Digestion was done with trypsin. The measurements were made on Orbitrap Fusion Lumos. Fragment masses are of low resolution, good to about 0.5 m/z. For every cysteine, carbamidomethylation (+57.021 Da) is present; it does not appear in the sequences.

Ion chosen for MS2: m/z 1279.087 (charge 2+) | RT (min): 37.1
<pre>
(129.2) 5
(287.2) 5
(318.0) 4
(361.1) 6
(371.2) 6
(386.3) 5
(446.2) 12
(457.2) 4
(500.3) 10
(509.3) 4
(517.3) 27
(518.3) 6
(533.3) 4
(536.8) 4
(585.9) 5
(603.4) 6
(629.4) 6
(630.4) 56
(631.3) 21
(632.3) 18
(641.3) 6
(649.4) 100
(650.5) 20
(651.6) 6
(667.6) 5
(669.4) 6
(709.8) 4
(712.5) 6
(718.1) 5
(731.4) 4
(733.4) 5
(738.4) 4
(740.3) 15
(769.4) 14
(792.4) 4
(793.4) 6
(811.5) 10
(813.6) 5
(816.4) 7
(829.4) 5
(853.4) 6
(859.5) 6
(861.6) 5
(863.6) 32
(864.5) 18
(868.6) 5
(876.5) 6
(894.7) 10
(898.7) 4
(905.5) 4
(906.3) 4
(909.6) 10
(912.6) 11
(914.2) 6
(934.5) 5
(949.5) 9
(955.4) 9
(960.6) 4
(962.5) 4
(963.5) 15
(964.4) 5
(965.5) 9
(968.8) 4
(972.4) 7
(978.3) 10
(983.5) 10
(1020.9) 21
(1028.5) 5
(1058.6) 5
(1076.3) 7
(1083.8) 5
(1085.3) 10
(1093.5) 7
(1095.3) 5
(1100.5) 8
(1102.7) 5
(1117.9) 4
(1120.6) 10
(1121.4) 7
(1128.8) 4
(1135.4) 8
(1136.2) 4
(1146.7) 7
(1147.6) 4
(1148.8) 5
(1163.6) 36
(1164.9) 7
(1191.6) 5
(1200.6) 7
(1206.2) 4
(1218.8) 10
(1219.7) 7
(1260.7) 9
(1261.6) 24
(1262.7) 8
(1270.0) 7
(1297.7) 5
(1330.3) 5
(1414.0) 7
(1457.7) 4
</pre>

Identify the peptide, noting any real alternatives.
  ATDTLTHATAHAHEHGHHDAGQNK | 0.99

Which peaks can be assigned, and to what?
1163.6 = a(12), 517.3 = y(5), 1020.9 = b(19)²⁺, 632.3 = y(6), 963.5 = y(9), 740.3 = b(7), 769.4 = y(7), 446.2 = y(4), 912.6 = b(9), 811.5 = b(8), 978.3 = y(18)²⁺, 1085.3 = y(20)²⁺ or b(21)²⁺, 983.5 = b(10), 909.6 = y(17)²⁺, 500.3 = y(5)-NH3, 1120.6 = b(11), 965.5 = b(10)-H2O, 1100.5 = y(10), 1121.4 = b(11) isotope, 603.4 = b(6), 793.4 = b(8)-H2O, 518.3 = y(5) isotope, 964.4 = y(9) isotope, 1191.6 = b(12), 1028.5 = y(19)²⁺, 906.3 = y(8), 1457.7 = b(14)

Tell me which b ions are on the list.
b6, b7, b8, b9, b10, b11, b12, b14 and b19.

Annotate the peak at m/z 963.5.
The signal at m/z 963.5 is annotated y(9): the last 9 residues (GHHDAGQNK), charge 1+.